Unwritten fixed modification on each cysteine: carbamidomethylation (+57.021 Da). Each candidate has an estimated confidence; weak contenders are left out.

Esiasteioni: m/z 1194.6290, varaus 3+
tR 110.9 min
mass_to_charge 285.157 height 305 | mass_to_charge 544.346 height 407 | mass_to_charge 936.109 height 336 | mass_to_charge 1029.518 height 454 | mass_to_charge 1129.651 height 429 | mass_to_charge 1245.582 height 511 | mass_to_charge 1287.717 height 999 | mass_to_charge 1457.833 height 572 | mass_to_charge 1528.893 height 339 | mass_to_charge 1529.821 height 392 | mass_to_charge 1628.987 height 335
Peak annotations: 544.346 y(5) | 1129.651 y(12) | 1287.717 y(14) +GT | 1457.833 y(16) +GI | 1528.893 y(17) +A | 1029.518 b(9) | 1245.582 b(11) +TD | 285.157 int VGQ
Candidate sequences:
1. TTAEEILRDTDGKVDYFVAGIGTGGTITGVGQVLK | about even

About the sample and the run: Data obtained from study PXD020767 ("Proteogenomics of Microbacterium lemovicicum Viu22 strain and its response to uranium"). Organism: Microbacterium sp. LEw-1055. Sample conditions: strain: Viu22. Proteins were proteolysed with trypsin. Tandem mass spectra were obtained on Q Exactive HF.